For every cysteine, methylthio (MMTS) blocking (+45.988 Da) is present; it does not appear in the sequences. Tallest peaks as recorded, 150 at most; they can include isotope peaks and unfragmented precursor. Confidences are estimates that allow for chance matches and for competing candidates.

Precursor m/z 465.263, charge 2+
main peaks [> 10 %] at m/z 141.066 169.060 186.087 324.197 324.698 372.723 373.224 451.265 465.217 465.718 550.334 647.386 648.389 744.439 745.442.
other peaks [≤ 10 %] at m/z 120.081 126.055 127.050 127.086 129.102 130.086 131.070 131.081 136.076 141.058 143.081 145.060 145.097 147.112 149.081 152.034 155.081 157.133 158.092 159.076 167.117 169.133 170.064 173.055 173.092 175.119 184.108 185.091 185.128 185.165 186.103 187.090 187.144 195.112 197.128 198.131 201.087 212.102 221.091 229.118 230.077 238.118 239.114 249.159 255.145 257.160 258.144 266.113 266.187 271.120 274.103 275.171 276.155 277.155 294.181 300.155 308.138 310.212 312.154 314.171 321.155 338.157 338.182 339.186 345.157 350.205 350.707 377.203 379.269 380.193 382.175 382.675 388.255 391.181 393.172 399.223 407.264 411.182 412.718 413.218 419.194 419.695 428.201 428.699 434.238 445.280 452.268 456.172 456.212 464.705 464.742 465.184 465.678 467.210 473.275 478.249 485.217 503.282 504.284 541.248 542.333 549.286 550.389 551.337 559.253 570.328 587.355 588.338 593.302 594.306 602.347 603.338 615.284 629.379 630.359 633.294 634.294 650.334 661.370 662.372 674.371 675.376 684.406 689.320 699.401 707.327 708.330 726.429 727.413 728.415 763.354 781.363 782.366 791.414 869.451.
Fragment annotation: 175.12 = y1, 338.18 = y2, 451.27 = y3, 550.33 = y4, 647.39 = y5, 324.20 = y5^2+, 744.44 = y6, 372.72 = y6^2+, 186.09 = b2, 380.19 = b4, 321.16 = y2-17, 434.24 = y3-17, 630.36 = y5-17, 727.41 = y6-17, 169.06 = b2-17, 266.11 = b3-17, 158.09 = a2, 255.15 = a3, 167.12 = internal-PP-28, 169.13 = internal-PV-28, 184.11 = internal-NP-28, 195.11 = internal-PP, 197.13 = internal-PV, 212.10 = internal-NP, 249.16 = internal-IY-28, 277.16 = internal-IY, 294.18 = internal-PPV, 310.21 = internal-PVI, 407.26 = internal-PPVI, 473.28 = internal-PVIY, 570.33 = internal-PPVIY, 136.08 = immonium Y, 170.06 = b2-17 M+1, 187.09 = b2 M+1, 198.13 = internal-PV M+1, 324.70 = y5^2+ M+1, 339.19 = y2 M+1, 373.22 = y6^2+ M+1, 452.27 = y3 M+1, 551.34 = y4 M+1, 648.39 = y5 M+1, 728.42 = y6-17 M+1, 745.44 = y6 M+1
Proposed peptides:
- ANPPVIYR - 0.99
Mods: none
Bond coverage: 6 of 7
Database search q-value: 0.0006
Observed mass: 928.511 Da

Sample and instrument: Sample species: Marchantia polymorpha. The peptides come from proteins digested with trypsin. Fragment spectra were generated by HCD and measured on Orbitrap Exploris 480.